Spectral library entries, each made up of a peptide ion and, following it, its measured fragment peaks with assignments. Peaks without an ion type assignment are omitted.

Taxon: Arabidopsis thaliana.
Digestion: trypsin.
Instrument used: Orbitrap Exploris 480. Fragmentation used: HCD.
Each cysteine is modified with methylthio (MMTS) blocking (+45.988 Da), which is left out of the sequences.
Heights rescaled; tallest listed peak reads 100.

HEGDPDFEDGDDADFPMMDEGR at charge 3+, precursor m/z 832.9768
120.081 / 66 Imm-F
361.182 / 22 y(3)
418.176 / 20 y(7)²⁺
439.159 / 30 b(4)
607.253 / 24 y(5)
651.242 / 23 b(6)
738.294 / 25 y(6)
798.311 / 22 b(7)
835.348 / 100 y(7)
927.351 / 24 b(8)
1042.380 / 24 b(9)
1097.440 / 27 y(9)
Conf.: confident

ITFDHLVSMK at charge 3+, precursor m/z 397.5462
120.081 / 100 Imm-F
129.103 / 58 y(1)-H2O
130.087 / 51 y(1)-NH3
147.113 / 73 y(1)
187.145 / 38 a(2)
215.140 / 13 b(2)
221.129 / 97 internal TF-CO
223.156 / 5 internal HL-CO
225.099 / 8 internal DH-CO
249.124 / 12 internal TF
251.151 / 11 internal HL
253.094 / 20 internal DH
263.103 / 5 internal FD
278.154 / 20 y(2)
350.218 / 5 internal HLV
357.703 / 42 y(6)²⁺
364.151 / 6 internal TFD
365.186 / 38 y(3)
366.177 / 21 internal DHL
400.163 / 20 internal FDH
406.211 / 7 y(7)-H2O²⁺
415.216 / 26 y(7)²⁺
437.250 / 5 internal HLVS
464.255 / 33 y(4)
465.248 / 16 internal DHLV
479.746 / 8 y(8)-H2O²⁺
488.751 / 35 y(8)²⁺
501.211 / 19 internal TFDH
513.247 / 12 internal FDHL
530.270 / 10 y(9)-H2O²⁺
539.275 / 40 y(9)²⁺
577.339 / 34 y(5)
586.301 / 14 a(5)
596.284 / 6 b(5)-H2O
614.295 / 24 b(5)
714.400 / 30 y(6)
811.414 / 4 y(7)-H2O
829.426 / 51 y(7)
976.495 / 6 y(8)
Conf.: confident

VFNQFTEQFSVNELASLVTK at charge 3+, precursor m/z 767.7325
120.081 / 100 Imm-F
129.103 / 15 y(1)-H2O
130.087 / 8 y(1)-NH3
147.113 / 12 y(1)
219.150 / 29 a(2)
230.151 / 7 y(2)-H2O
243.110 / 24 internal NQ
244.094 / 20 internal NE
247.144 / 13 b(2)
248.161 / 19 y(2)
258.108 / 6 internal EQ
347.230 / 18 y(3)
378.166 / 7 internal FTE
390.179 / 19 internal FNQ
489.248 / 8 b(4)
547.348 / 23 y(5)
618.385 / 48 y(6)
636.314 / 9 b(5)
731.467 / 41 y(7)
848.400 / 8 b(7)-H2O
860.516 / 16 y(8)
866.412 / 8 b(7)
957.533 / 8 y(9)-NH3
974.554 / 55 y(9)
977.441 / 10 b(8)-NH3
994.473 / 18 b(8)
1073.625 / 14 y(10)
1160.655 / 17 y(11)
1210.553 / 14 b(10)-H2O
1211.542 / 8 b(10)-NH3
Conf.: confident